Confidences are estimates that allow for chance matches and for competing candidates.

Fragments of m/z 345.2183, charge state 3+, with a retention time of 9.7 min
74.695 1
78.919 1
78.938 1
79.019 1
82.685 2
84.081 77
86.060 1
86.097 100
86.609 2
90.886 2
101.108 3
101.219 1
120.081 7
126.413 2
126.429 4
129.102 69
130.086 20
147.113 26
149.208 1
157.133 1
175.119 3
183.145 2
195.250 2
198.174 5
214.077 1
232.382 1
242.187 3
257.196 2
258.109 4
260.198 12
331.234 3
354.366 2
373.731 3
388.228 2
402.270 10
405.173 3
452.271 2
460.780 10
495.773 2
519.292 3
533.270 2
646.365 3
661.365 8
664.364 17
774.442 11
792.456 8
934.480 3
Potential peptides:
#1 LKKFDAALK	confident
Error: -0.1 ppm
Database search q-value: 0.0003
Taxon: Sordaria macrospora
Observed mass: 1032.633 Da
Order not shown by the fragments: F4-D5
Labelled peaks:
- y1, 147.113
- y2, 260.198
- y3, 331.234
- y4, 402.270
- y6, 664.364
- y7, 792.456
- y8++, 460.780
- b2, 242.187
- b7, 774.442
- y1-H2O, 129.102
- y1-NH3, 130.086
- y6-H2O, 646.365
- y7-NH3++, 388.228
- y8-NH3++, 452.271
- internal KK, 257.196
- internal DAA, 258.109
- internal FDAA, 405.173
- internal KKFD, 519.292
- K-NH3 immonium, 84.081
- L/I immonium, 86.097
- K immonium, 101.108
- F immonium, 120.081

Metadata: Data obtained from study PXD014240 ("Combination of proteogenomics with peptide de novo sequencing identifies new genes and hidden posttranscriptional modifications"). Organism: Sordaria macrospora. Experimental condition: strain: R19027 (wild type); genotype: wild type; genome: PRJNA391581; material: mycelium; time: 7 days; medium: BMM liquid medium; method: trypsin digestion, pH 8. Cleavage enzyme: trypsin.